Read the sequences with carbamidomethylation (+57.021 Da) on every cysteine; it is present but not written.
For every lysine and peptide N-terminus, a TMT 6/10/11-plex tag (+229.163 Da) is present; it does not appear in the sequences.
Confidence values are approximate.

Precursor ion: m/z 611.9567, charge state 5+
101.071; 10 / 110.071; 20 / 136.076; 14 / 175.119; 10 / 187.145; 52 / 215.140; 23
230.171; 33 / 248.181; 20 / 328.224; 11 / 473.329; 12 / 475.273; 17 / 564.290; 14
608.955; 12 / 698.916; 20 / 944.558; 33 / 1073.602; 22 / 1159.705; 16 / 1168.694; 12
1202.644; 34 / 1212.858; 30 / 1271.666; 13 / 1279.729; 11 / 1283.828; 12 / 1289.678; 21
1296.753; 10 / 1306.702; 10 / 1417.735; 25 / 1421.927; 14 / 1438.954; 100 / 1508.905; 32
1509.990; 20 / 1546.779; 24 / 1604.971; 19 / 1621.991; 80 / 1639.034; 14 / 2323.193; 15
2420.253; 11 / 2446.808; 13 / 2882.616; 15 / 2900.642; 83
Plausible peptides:
1) KNQDEESQEAPELLKRPK - 99%
PTMs: only the fixed ones
Precursor error: -0.4 ppm
Share of listed intensity explained: 42%
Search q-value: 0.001
Protein match: ATP-binding cassette sub-family F member 1 (ABCF1, Q8NE71)
Residues: 589-606
Protein's organism: Homo sapiens
Neutral mass: 3054.747 Da
Order not shown by the fragments: K1-D4, P11-E12, L13-R16, P17-K18
Annotated peaks: 101.071 is Q immonium; 230.171 is tag ion; 473.329 is y2; 944.558 is b4; 1073.602 is b5; 1202.644 is b6; 1212.858 is y6; 1271.666 is b7-H2O; 1289.678 is b7; 1417.735 is b8; 1421.927 is y8-NH3; 1438.954 is y8; 1509.990 is y9; 1546.779 is b9; 1639.034 is y10

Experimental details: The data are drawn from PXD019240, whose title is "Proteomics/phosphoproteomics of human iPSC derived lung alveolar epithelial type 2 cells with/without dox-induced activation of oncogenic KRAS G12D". Species of origin: Homo sapiens. Recorded for this sample: strain: iPSC line with NKX2-1 GFP and SFTPC tdTomato reporters; material: iPSC-derived alveolar epithelial type 2 cells; genotype: doxycycline-inducible KRAS G12D in AAVS1; extract: whole proteome; tmt mix: doxycycline vs vehicle. The peptides come from proteins digested with trypsin. MS instrument: Q Exactive HF-X. Note that fragments of known charge are reported as if singly charged.